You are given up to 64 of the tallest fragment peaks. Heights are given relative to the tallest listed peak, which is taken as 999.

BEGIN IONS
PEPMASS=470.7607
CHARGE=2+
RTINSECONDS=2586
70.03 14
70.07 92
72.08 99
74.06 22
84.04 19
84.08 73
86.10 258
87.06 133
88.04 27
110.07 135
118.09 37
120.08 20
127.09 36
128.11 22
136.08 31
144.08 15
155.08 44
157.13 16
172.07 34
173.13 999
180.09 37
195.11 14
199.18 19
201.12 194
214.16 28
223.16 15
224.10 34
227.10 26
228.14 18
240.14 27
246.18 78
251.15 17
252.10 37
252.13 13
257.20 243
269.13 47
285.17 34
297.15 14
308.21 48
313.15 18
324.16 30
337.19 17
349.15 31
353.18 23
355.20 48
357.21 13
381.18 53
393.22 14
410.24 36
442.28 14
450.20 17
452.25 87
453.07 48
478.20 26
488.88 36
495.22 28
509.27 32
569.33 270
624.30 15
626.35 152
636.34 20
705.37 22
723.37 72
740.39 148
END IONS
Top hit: SLNGPPEKV [99%]
Molecular formula: C41H69N11O14
Bonds covered: 5 of 8
Source protein: Putative ATP-dependent RNA helicase DHX57 (DHX57, Q6P158)
Location: 585-593
Observed mass: 939.507 Da
Order not shown by the fragments: S1-L2, P5-E7
Peak labels: 70.07 immonium P, 72.08 immonium V, 84.04 immonium E-H2O, 84.08 immonium K-NH3, 86.10 immonium L/I, 87.06 immonium N, 118.09 y1, 127.09 internal-GP-CO, 144.08 internal-NG-CO, 155.08 internal-GP, 172.07 internal-NG, 173.13 a2, 195.11 internal-PP, 201.12 b2, 227.10 internal-PE, 228.14 internal-LN, 246.18 y2, 252.13 internal-GPP, 269.13 internal-NGP, 285.17 y5^2+, 297.15 b3-H2O, 324.16 internal-PPE, 337.19 internal-PEK-H2O, 355.20 internal-PEK, 357.21 y3-H2O, 381.18 internal-GPPE, 452.25 internal-PPEK, 569.33 y5, 626.35 y6, 723.37 y7-NH3, 740.39 y7

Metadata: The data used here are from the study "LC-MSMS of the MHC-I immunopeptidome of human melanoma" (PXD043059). The sample was sourced from Homo sapiens. Proteolytic digestion was not part of the sample preparation. Acquisition was done on orbitrap.